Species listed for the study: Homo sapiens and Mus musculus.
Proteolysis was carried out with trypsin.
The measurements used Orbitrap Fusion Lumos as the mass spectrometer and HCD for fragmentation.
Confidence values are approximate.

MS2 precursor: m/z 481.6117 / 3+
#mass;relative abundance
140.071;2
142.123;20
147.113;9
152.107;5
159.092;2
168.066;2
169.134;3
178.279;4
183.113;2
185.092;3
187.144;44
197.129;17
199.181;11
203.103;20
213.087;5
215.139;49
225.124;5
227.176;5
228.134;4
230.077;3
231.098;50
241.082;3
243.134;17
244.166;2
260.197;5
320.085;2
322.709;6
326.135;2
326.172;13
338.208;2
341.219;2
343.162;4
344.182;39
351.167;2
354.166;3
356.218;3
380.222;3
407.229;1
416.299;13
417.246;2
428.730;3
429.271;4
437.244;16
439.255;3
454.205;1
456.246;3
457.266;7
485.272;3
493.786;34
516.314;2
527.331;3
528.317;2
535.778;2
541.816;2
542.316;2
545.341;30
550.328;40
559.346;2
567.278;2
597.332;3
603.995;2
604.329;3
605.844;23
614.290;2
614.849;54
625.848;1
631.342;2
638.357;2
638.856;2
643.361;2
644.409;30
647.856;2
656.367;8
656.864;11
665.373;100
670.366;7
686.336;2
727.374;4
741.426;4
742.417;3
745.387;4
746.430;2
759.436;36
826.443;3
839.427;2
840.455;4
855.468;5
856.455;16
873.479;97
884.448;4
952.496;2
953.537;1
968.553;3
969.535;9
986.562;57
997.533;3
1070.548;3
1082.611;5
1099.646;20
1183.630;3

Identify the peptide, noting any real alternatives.
ITELLNDVERLK (99%)

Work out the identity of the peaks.
147.113 → y1
187.144 → a2
197.129 → b2-18
199.181 → internal LL-28
203.103 → internal TE-28
213.087 → internal TE-18
215.139 → b2
225.124 → internal EL-18
227.176 → internal LL
228.134 → internal LN
230.077 → internal ND
231.098 → internal TE
243.134 → internal EL
260.197 → y2
322.709 → y5(2+)
326.172 → b3-18
338.208 → internal ELL-18
341.219 → internal LLN
343.162 → internal LND
344.182 → b3
356.218 → internal ELL
380.222 → y6(2+)
416.299 → y3
428.730 → y7-17(2+)
429.271 → a4
437.244 → y7(2+)
439.255 → b4-18
456.246 → internal LLND
457.266 → b4
485.272 → y8-17(2+)
493.786 → y8(2+)
527.331 → y4-18
528.317 → y4-17
541.816 → y9-17(2+)
542.316 → y9-17(2+)+i
545.341 → y4
550.328 → y9(2+)
605.844 → y10-18(2+)
614.849 → y10(2+)
644.409 → y5
656.367 → y11-18(2+)
656.864 → y11-17(2+)
665.373 → y11(2+)
741.426 → y6-18
742.417 → y6-17
759.436 → y6
855.468 → y7-18
856.455 → y7-17
873.479 → y7
968.553 → y8-18
969.535 → y8-17
986.562 → y8
1099.646 → y9
1183.630 → b10

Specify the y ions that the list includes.
y1, y2, y3, y4, y5, y6, y7, y8, y9, y10 and y11.